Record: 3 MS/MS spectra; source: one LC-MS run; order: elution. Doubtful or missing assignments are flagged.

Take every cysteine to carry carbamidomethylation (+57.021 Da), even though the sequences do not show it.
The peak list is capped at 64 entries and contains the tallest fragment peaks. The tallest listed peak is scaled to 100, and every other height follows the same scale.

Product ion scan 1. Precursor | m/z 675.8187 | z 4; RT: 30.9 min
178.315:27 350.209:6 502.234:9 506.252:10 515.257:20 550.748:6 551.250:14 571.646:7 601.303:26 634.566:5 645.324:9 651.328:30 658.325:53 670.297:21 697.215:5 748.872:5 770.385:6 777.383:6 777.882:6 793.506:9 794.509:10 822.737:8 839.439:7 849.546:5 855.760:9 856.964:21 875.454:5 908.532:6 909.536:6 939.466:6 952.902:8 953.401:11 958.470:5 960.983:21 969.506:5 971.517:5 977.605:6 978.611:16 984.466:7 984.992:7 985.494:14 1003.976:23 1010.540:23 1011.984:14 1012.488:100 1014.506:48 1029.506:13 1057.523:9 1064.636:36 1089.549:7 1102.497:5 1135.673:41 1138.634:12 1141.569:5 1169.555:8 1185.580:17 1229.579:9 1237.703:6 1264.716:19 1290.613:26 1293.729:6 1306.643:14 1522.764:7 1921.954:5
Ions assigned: nothing assigned
Sequence: not identified

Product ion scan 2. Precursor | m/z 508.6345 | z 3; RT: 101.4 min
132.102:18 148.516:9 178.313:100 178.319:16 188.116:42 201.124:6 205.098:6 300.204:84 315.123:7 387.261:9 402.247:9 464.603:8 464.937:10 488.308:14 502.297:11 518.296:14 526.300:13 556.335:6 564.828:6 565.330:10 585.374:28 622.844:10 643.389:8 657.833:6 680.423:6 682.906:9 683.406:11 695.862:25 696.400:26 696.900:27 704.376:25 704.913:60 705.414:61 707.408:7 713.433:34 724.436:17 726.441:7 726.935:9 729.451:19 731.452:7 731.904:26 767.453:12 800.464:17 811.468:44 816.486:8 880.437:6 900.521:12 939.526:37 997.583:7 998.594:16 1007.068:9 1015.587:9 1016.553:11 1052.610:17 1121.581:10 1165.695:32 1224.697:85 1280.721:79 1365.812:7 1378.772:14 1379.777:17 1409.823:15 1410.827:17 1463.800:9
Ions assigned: nothing assigned
Sequence: no confident match

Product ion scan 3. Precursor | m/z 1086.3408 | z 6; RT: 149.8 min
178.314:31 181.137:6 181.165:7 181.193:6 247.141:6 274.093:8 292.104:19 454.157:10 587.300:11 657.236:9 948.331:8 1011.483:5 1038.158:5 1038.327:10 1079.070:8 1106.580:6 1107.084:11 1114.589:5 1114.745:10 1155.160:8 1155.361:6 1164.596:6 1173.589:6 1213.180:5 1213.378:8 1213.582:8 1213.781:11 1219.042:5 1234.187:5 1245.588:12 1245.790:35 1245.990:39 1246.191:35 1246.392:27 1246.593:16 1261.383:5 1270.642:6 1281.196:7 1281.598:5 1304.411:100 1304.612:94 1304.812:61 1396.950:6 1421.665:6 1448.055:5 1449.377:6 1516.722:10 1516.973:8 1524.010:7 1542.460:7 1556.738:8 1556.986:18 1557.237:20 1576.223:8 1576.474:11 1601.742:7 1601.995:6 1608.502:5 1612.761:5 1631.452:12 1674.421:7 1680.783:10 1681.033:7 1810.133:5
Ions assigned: nothing assigned
Sequence: unidentified

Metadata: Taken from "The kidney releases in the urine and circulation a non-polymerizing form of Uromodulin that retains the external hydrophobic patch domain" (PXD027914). Organism: Homo sapiens. Conditions of this sample: method: Orbitrap Fusion Lumos, chymotrypsin digest, EThcD. Peptides were produced with chymotrypsin as the protease. Tandem mass spectra were obtained by EThcD.